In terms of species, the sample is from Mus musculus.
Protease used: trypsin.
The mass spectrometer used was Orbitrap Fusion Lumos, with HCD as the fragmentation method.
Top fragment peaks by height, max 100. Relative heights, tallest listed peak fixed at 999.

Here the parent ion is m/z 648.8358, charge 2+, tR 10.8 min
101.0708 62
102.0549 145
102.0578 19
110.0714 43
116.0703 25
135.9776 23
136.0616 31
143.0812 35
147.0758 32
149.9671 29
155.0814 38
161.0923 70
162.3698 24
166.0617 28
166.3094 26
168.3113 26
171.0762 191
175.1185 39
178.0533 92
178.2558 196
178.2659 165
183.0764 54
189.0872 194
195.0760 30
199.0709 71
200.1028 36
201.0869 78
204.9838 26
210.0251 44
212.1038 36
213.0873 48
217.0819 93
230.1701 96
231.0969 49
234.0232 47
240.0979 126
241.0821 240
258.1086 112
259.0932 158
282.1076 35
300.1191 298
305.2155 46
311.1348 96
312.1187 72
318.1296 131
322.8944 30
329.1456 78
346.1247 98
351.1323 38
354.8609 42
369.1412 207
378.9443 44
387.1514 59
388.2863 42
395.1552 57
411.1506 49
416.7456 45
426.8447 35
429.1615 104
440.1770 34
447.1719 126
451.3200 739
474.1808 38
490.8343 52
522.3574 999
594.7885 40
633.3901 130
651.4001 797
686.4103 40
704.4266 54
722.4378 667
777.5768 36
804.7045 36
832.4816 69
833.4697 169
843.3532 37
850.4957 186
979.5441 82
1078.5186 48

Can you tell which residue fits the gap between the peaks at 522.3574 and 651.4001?
The two peaks differ by 129.0427; this matches glutamate (E), residue mass 129.0426.

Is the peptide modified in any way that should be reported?
Yes, this peptide has a TMTpro tag on K9.

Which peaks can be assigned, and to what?
522.3574 [y(2)], 651.4001 [y(3)], 451.3200 [y(1)], 722.4378 [y(4)], 300.1191 [b(3)-18], 241.0821 [internal EE-18], 369.1412 [internal EEQ-18], 189.0872 [b(2)], 171.0762 [b(2)-18], 850.4957 [y(5)], 833.4697 [y(5)-17], 259.0932 [internal EE], 102.0549 [imm. E], 318.1296 [b(3)], 633.3901 [y(3)-18], 447.1719 [b(4)], 240.0979 [internal EQ-18], 258.1086 [internal EQ], 429.1615 [b(4)-18], 346.1247 [internal SEE], 311.1348 [internal EQA-18], 217.0819 [internal SE], 979.5441 [y(6)], 329.1456 [internal EQA], 201.0869 [internal AE], 199.0709 [internal SE-18], 161.0923 [a(2)], 832.4816 [y(5)-18], 101.0708 [imm. Q], 387.1514 [internal EEQ], 704.4266 [y(4)-18], 183.0764 [internal AE-18], 231.0969 [internal EE-28], 305.2155 [whole tag], 416.7456 [y(5)-18^2], 474.1808 [internal SEEQ], 200.1028 [internal QA]

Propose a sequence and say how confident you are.
- TSEEQAEAK[TMTpro] [0.99]

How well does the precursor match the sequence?
The computed m/z is 648.8338; the error is therefore +3.1 ppm.